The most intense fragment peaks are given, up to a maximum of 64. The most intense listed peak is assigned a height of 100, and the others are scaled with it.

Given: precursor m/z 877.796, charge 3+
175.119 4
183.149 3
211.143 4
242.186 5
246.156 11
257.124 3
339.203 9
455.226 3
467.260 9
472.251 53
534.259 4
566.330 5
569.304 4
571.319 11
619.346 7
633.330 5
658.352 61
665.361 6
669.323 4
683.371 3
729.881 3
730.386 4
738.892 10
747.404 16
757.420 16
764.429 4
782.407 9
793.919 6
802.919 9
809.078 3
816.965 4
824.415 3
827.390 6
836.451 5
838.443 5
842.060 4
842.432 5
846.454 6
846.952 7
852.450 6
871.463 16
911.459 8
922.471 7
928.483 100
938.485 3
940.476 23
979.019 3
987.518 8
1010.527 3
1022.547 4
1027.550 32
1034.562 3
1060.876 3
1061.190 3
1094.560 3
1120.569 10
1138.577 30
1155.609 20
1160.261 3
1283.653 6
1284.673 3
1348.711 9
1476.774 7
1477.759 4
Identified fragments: 175.12 y1 +R | 246.16 y2 +A | 472.25 y4 +PE | 571.32 y5 +V | 658.35 y6 +S | 757.42 y7 +V | 871.46 y8 +N | 928.48 y9 +G | 1027.55 y10 +V | 1155.61 y11 +Q | 747.40 y14²⁺ +PLQ | 846.45 y16²⁺ +PT | 242.19 b2 +IK | 619.35 b5 +VDY | 782.41 b6 +Y | 940.48 b8 +GT | 1138.58 b10 +PT | 1348.71 b12 +PL | 1476.77 b13 +Q | 738.89 b13²⁺ | 802.92 b14²⁺ +Q | 852.45 b15²⁺ +V | 987.52 b18²⁺ +GNV | 455.23 y4-NH3 | 911.46 y9-NH3 | 1010.53 y10-NH3 | 569.30 y11-H2O²⁺ | 633.33 y12-H2O²⁺ | 922.47 b8-H2O | 1120.57 b10-H2O | 729.88 b13-H2O²⁺ | 793.92 b14-H2O²⁺ | 183.15 internal-PL-CO | 211.14 internal-PL | 257.12 internal-QQ | 339.20 internal-PLQ | 467.26 internal-PLQQ | 566.33 internal-PLQQV | 665.36 internal-PTPLQQ | 730.39 b13-H2O²⁺ M+1 | 846.95 y16²⁺ M+1
Candidate: IKVDYYGTPTPLQQVGNVSVPEAR
How sure: 0.50
Could also be: LKVDYYGTPTPLQQVGNVSVPEAR [0.50]
Mass alone cannot separate the I and L versions.
Measured neutral mass: 2630.366 Da

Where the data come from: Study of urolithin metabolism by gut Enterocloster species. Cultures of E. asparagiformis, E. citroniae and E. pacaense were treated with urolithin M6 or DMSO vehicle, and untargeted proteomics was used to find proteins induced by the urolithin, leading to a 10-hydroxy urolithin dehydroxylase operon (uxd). Conditions of this sample: material: cell lysate; treatment: vehicle (DMSO); time: 4 h. The peptides come from proteins digested with trypsin. Note that the instrument was Orbitrap Fusion.